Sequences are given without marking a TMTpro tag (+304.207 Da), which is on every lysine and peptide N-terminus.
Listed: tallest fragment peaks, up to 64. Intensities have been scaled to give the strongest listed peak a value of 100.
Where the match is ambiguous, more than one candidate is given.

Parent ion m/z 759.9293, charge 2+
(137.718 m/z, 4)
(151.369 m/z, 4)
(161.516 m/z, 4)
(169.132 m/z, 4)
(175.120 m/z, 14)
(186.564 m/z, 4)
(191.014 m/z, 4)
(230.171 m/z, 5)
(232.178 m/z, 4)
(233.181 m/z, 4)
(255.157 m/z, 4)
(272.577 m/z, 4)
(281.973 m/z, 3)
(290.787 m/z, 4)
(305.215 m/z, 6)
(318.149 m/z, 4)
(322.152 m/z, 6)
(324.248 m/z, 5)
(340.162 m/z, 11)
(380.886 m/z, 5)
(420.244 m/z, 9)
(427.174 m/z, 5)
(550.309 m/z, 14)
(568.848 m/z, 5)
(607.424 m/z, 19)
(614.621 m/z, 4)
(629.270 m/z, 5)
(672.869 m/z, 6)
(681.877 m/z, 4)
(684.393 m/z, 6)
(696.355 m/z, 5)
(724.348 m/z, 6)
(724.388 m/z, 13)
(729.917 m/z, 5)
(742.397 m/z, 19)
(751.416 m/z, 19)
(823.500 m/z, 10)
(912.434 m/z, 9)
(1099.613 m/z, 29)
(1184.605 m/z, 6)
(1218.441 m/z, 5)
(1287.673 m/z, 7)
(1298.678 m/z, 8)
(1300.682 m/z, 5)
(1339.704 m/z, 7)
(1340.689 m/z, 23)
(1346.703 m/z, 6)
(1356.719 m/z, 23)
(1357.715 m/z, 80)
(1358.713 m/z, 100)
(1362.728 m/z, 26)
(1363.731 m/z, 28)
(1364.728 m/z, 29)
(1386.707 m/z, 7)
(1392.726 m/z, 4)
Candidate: DFESEKR (confidence 0.80)
Measured neutral mass: 1517.844 Da
Marked peaks: y1 175.120, cleaved tag 305.215, b1 420.244, y6(2+) 550.309, y2 607.424, b6(2+) 672.869, b3 696.355, prec-NH3(2+) 751.416, y4 823.500, b5 912.434, y6 1099.613

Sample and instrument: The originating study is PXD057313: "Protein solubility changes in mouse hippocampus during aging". The sample is from Mus musculus. Experimental condition: run type: fraction series; material: hippocampus; fraction: 34. Digestion of the proteins employed trypsin. Peptides were fragmented with HCD and the spectra were recorded on Orbitrap Exploris 480.